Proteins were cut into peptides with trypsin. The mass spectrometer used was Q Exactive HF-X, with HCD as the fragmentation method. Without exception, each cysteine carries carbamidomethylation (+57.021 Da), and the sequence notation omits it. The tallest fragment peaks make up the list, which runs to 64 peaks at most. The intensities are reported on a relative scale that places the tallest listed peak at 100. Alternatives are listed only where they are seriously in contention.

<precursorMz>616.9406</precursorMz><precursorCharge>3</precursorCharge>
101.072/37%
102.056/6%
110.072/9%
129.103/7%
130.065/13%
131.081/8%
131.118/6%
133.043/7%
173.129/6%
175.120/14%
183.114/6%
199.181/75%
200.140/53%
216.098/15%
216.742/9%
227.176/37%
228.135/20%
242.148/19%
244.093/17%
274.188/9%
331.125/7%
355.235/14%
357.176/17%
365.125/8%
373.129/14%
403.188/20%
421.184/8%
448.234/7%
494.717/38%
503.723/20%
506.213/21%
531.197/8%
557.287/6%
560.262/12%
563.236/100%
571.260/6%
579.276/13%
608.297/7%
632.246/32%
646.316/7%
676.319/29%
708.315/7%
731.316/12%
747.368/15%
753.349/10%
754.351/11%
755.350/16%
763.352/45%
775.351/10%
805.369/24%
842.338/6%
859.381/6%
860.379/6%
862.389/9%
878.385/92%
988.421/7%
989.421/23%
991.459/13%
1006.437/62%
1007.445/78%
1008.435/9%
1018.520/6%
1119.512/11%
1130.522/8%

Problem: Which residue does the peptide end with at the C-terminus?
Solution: Glycine, written G.

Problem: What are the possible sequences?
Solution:
- EGPHPAWSQQVTSAHCG [0.99]

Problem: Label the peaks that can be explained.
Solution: 101.072 Imm-Q, 102.056 a1, 110.072 Imm-H, 133.043 Imm-C(cam), 373.129 y3, 421.184 b4, 531.197 y5, 571.260 b6-H2O, 632.246 y6, 731.316 y7, 775.351 b7, 842.338 y8-NH3, 859.381 y8, 860.379 y16²⁺, 862.389 b8, 878.385 b16-H2O²⁺

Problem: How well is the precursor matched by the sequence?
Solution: The calculated m/z equals 616.9409; accordingly, the error equals -0.5 ppm.

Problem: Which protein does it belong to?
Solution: Tensin-1 (Tns1, E9Q0S6), residues 765 to 781.

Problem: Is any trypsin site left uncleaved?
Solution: Zero missed sites.